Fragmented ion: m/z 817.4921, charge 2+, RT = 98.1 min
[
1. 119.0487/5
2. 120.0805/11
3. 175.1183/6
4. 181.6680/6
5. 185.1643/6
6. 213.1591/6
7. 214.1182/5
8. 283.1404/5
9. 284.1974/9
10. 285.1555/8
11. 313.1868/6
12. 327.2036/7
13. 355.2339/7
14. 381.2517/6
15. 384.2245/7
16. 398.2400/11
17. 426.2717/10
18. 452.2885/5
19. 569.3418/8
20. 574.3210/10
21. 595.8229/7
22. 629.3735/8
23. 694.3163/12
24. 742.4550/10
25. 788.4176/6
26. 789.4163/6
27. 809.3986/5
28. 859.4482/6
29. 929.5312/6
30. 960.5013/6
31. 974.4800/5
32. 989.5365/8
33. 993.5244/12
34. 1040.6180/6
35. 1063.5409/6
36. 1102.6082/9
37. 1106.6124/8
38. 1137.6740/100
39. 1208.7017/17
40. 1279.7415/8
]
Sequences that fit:
- LVAAAAPGQILAAAQLR (prob. 99%)
Modified residues: none; Calculated monoisotopic mass: 1632.9675 Da; Precursor mass error: +1.3 ppm; Protein's organism: Mycobacterium tuberculosis; Observed mass: 1632.970 Da; Order not fixed by the main ion series: L1-V2, G8-I10, A12-L16
Fragment assignments:
[
1. 119.0487/5 ?
2. 120.0805/11 ?
3. 175.1183/6 y1+
4. 181.6680/6 ?
5. 185.1643/6 a2+
6. 213.1591/6 b2+
7. 214.1182/5 int AAA
8. 283.1404/5 int PGQ
9. 284.1974/9 b3+
10. 285.1555/8 int AAAA
11. 313.1868/6 int AQL
12. 327.2036/7 int LAAA
13. 355.2339/7 b4+
14. 381.2517/6 ?
15. 384.2245/7 int AAQL
16. 398.2400/11 ?
17. 426.2717/10 b5+
18. 452.2885/5 ?
19. 569.3418/8 y11++
20. 574.3210/10 ?
21. 595.8229/7 ?
22. 629.3735/8 y6+
23. 694.3163/12 ?
24. 742.4550/10 y7+
25. 788.4176/6 ?
26. 789.4163/6 ?
27. 809.3986/5 ?
28. 859.4482/6 ?
29. 929.5312/6 ?
30. 960.5013/6 ?
31. 974.4800/5 ?
32. 989.5365/8 ?
33. 993.5244/12 ?
34. 1040.6180/6 y10+
35. 1063.5409/6 ?
36. 1102.6082/9 ?
37. 1106.6124/8 ?
38. 1137.6740/100 y11+
39. 1208.7017/17 y12+
40. 1279.7415/8 y13+
]
Probable co-eluting peptide: AAEHGDLPLSFSVTNIQPAAAGSATADVSVSGPK (4+, m/z 817.17): y6+ (574.3210), b7+ (694.3163), y8+ (788.4176), y9+ (859.4482), y10+ (960.5013)

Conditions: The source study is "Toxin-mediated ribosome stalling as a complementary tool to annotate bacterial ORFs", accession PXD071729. The sample comes from Mycobacterium tuberculosis H37Rv. Digest: trypsin. Tandem mass spectra were obtained on Orbitrap Eclipse.